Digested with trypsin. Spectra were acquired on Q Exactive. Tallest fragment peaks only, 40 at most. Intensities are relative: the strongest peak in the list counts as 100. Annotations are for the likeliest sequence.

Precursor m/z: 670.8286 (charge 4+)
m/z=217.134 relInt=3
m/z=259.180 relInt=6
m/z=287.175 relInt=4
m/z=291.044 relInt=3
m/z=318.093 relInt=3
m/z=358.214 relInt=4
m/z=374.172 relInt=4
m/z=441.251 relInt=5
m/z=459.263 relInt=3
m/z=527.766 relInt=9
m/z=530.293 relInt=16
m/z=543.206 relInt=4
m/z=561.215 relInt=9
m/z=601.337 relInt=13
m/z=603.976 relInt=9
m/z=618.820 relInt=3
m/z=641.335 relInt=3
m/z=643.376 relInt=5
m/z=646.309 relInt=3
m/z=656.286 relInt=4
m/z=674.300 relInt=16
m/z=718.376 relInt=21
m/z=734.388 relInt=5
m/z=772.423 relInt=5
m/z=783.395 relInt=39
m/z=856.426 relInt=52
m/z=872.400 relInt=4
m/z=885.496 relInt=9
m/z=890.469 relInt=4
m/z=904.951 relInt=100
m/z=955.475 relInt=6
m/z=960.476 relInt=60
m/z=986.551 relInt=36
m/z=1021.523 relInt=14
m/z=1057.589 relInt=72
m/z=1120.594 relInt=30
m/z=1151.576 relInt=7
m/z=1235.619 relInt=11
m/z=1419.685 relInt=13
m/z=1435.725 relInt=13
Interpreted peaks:
734.388: y6+
1021.523: y8+
1120.594: y9+
1235.619: y10+
1435.725: y12+
718.376: y12++
856.426: y14++
904.951: y15++
955.475: y16++
561.215: b6+
674.300: b7+
872.400: b9+
543.206: b6-H2O+
656.286: b7-H2O+
318.093: internal-DSD
374.172: internal-PFE
Possible peptides:
1. SGVDSDIPTPFESLDVMRPQFTNK, 90%
Modifications: none
Theoretical neutral mass: 2679.2850 Da
Error: +0.1 ppm
Backbone bonds with an ion: 10 of 23
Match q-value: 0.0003
Precursor neutral mass: 2679.285 Da
Order taken from the database: S1-D6, F11-E12, S13-L14, M17-R18, P19-K24